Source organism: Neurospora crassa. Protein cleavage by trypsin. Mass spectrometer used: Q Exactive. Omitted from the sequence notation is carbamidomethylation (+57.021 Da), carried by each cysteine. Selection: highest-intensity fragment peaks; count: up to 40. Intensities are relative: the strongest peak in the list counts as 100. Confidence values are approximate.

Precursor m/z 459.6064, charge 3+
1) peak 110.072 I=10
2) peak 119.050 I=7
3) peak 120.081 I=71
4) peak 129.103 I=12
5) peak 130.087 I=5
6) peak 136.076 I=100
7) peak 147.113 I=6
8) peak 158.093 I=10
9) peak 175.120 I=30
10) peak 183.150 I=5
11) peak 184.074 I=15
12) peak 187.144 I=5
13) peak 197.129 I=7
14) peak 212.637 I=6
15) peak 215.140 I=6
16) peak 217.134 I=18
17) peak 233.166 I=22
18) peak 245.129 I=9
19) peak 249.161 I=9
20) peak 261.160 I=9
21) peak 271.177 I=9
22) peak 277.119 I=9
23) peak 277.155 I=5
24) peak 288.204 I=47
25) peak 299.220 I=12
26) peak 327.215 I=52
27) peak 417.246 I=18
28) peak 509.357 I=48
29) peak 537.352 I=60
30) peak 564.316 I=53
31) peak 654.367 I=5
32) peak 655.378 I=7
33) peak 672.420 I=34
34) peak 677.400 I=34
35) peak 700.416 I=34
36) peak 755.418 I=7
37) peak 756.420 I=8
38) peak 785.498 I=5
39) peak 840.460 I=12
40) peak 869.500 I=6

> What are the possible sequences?
RGIPLYLFEIR
Conf.: 99%

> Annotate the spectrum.
120.081  immonium F
136.076  immonium Y
158.093  y1-NH3+
175.120  y1+
212.637  b4++
233.166  LF-CO internal
249.161  LY-CO internal
261.160  LF internal
271.177  y2-NH3+
277.119  FE internal
277.155  LY internal
288.204  y2+
299.220  a3+
327.215  b3+
417.246  y3+
509.357  a5+
537.352  b5+
564.316  y4+
672.420  a6+
677.400  y5+
700.416  b6+
840.460  y6+

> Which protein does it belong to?
Phosphatidylinositol transporter (NCU07320, Q7SA42), residues 120 to 130.

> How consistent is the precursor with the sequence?
m/z calculated: 459.6065. Resulting error: -0.2 ppm.

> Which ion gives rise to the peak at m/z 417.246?
That's y3+ at m/z 417.246, in other words the last 3 residues (EIR), charge 1+.

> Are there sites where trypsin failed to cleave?
Count: 1. Location: after R1.